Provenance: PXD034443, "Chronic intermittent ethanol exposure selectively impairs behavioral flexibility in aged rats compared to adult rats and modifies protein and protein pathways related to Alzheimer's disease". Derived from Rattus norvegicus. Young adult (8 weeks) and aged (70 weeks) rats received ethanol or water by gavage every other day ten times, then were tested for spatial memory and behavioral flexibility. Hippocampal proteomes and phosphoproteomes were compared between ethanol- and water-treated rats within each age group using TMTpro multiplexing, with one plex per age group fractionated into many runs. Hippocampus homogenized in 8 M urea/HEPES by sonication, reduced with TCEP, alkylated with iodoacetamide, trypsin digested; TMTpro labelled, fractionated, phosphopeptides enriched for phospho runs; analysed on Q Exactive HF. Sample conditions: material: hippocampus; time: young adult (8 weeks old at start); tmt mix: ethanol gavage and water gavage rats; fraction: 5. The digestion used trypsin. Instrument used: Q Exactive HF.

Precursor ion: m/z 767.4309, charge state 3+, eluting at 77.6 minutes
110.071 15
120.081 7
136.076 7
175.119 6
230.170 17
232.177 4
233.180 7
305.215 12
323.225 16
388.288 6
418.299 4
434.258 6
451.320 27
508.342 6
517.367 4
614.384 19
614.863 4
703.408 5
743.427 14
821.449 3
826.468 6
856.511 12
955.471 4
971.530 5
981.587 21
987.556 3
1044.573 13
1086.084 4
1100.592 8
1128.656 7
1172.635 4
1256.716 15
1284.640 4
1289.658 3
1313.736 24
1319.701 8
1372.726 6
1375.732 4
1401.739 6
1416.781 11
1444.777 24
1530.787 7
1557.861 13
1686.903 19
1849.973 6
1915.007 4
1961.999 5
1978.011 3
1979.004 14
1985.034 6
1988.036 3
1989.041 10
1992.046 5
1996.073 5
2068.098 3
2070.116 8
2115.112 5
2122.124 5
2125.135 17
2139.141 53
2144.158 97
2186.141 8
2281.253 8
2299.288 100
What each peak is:
* 120.08 = immonium F
* 136.08 = immonium Y
* 305.22 = cleaved tag
* 434.26 = b_1
* 451.32 = y_1
* 614.38 = y_2
* 743.43 = y_3
* 856.51 = y_4
* 981.59 = b_3
* 987.56 = y_5
* 1044.57 = y_6
* 1128.66 = b_4
* 1172.64 = y_7
* 1256.72 = b_5
* 1313.74 = b_6
* 1319.70 = y_8
* 1416.78 = a_7
* 1444.78 = b_7
* 1557.86 = b_8
* 1686.90 = b_9
* 1849.97 = b_10
Proposed sequence: [TMTpro]-EK[TMTpro]DFQGMLEYK[TMTpro] (99%)
Modifications: a TMTpro tag on the N-terminus, a TMTpro tag on K2 and a TMTpro tag on K11
Formula: C86[13C]21H169N17[15N]6O29S
Monoisotopic mass: 2299.2704 Da
Cleavages seen: 9 of 10
From protein: Unconventional myosin-Va (Myo5a, A0A8I5ZJ51)
Species: Rattus norvegicus
Neutral mass: 2299.271 Da